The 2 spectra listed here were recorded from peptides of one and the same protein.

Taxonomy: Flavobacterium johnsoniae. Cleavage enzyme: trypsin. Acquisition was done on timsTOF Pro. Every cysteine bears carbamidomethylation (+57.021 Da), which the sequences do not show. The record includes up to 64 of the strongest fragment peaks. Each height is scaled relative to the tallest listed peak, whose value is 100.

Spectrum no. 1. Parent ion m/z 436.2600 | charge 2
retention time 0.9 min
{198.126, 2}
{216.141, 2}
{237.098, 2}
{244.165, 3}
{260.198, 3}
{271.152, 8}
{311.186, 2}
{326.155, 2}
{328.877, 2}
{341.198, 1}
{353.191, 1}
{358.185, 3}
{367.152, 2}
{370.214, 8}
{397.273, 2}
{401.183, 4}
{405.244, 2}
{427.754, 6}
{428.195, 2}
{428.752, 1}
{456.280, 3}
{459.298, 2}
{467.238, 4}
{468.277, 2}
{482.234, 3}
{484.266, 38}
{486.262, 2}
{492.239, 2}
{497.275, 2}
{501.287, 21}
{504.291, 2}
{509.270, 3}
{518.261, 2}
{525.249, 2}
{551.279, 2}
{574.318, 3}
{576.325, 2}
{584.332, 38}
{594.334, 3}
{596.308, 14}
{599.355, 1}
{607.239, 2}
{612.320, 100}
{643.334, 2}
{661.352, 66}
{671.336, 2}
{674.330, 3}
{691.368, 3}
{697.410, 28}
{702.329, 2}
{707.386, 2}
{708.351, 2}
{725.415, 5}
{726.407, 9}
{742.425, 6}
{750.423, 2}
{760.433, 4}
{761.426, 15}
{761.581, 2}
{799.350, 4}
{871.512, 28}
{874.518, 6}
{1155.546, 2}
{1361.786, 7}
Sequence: NRVNQIK
Confidence: fairly confident
Fragment matches:
ion	m/z
y2	260.198
b2	271.152
b3	370.214
b4	484.266
b5	612.320
b6	725.415
y5-NH3	584.332
b3-NH3	353.191
b4-NH3	467.238
b6-H2O	707.386
a6	697.410
precursor-NH3++	427.754
precursor	871.512

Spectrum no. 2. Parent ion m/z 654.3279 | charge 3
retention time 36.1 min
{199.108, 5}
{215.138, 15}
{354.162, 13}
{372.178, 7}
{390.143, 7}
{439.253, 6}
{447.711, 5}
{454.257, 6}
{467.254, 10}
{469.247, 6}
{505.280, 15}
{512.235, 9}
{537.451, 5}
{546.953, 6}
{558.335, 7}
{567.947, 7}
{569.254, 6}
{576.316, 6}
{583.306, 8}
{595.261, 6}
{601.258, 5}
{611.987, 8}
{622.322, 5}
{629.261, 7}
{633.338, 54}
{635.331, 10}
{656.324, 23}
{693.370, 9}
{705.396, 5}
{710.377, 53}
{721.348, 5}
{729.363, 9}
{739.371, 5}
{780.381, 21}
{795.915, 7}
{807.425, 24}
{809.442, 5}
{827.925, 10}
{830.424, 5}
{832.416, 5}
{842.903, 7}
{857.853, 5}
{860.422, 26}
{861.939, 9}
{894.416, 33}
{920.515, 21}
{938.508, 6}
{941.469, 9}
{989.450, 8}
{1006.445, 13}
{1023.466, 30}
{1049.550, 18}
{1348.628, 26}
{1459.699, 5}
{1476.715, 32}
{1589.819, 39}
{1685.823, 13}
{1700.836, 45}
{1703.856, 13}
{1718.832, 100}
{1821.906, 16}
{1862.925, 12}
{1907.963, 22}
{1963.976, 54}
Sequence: EIELKDPLENM(ox)GAQMVK
Confidence: confident
Fragment matches:
ion	m/z
y4	505.280
y5	576.316
y6	633.338
y7	780.381
y8	894.416
y8++	447.711
y9	1023.466
y9++	512.235
y12	1348.628
y13	1476.715
y14	1589.819
y15	1718.832
b3	372.178
b8	938.508
y8-CH4SO	830.424
y9-NH3	1006.445
y13-NH3	1459.699
y15-H2O	1700.836
b3-H2O	354.162
b4-H2O	467.254
b6-H2O	710.377
b7-H2O	807.425
b8-H2O	920.515
b9-H2O	1049.550
a2	215.138
int. NM(ox)GA	390.143

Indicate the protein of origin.
Chaperonin GroEL (groEL, A5FIV1).

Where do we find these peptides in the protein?
EIELKDPLENMGAQMVK (58-74), NRVNQIK (344-350).

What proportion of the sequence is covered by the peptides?
covered=24; length=543 residues; coverage=4%